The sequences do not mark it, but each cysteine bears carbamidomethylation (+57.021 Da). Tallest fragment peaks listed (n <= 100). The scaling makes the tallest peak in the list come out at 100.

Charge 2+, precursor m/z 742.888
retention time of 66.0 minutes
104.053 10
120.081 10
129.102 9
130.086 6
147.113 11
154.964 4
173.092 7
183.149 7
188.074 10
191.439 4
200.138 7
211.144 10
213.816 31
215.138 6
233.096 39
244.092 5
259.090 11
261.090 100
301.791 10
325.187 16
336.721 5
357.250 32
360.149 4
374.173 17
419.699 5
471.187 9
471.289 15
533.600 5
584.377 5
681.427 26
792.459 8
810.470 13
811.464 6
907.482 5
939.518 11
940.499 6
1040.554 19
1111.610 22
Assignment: MEIATEEPLNPIK
Chance of being right: 99%
PTMs: none
Cleavages seen: 10 of 12
Protein: Inorganic pyrophosphatase 2, mitochondrial (Ppa2, Q91VM9)
Organism: Mus musculus
Residues whose order the peaks leave open: M1-E2, P11-I12
Assigned peaks: 104.053 immonium M, 129.102 y1-H2O, 130.086 y1-NH3, 147.113 y1, 173.092 internal AT, 183.149 internal PL-CO, 211.144 internal PL, 233.096 a2, 259.090 internal EE, 261.090 b2, 325.187 internal PLN, 357.250 y3, 374.173 b3, 471.289 y4, 584.377 y5, 681.427 y6, 792.459 y7-H2O, 810.470 y7, 939.518 y8, 1040.554 y9, 1111.610 y10

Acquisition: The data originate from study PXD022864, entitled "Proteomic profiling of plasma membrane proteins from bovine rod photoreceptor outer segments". The study covers Bos taurus and Mus musculus. Conditions of this sample: material: retina serial section; section number: 4. The protease used was trypsin. Spectra from Q Exactive HF, fragmentation method HCD.